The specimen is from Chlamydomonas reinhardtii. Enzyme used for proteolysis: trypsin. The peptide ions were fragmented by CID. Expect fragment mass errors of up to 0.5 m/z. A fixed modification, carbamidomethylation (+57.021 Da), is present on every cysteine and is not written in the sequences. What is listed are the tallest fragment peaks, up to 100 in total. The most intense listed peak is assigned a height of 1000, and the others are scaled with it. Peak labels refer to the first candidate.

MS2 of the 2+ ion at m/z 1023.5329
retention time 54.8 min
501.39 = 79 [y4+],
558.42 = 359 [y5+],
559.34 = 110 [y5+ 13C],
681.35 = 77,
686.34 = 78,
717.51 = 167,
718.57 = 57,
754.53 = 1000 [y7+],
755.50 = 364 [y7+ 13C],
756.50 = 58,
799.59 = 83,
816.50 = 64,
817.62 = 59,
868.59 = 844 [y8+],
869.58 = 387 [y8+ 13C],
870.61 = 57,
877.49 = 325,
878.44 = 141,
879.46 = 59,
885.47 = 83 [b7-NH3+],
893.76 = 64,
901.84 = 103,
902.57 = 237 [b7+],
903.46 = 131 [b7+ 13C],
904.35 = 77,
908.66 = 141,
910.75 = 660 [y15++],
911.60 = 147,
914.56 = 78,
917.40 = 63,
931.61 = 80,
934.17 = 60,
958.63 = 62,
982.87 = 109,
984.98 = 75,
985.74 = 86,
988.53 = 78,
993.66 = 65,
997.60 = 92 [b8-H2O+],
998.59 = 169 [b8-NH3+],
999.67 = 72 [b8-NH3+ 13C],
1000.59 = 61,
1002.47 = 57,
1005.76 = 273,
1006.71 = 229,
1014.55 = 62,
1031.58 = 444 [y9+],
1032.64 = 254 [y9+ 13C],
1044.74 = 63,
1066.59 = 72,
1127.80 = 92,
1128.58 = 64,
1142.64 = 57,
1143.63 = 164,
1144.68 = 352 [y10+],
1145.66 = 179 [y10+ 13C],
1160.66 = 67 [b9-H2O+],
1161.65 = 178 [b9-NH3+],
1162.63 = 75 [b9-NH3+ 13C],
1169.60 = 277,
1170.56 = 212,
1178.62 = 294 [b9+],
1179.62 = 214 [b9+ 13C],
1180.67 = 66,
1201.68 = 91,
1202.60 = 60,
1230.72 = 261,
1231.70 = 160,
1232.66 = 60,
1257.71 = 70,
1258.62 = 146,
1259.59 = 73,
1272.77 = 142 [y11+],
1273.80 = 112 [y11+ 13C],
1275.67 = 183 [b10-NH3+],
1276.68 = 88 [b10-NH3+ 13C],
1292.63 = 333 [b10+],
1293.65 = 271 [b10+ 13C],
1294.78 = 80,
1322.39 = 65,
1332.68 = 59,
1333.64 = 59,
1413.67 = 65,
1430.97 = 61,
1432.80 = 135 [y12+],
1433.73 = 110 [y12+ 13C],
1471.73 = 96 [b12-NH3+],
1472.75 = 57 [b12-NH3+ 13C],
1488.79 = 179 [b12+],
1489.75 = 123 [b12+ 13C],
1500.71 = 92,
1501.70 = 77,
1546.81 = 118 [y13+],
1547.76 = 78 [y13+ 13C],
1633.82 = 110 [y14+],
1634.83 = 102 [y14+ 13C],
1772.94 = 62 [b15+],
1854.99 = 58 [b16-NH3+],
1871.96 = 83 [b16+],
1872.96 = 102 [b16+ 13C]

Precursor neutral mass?
Applying (m/z − 1.00728) × 2 yields 2045.051 Da.

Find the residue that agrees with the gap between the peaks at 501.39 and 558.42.
Taking the difference yields 57.03, in agreement with glycine (G), residue mass 57.02.

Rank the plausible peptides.
LIWSNCQLYNPVGNLVR - 0.99

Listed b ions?
b7, b9, b10, b12, b15 and b16.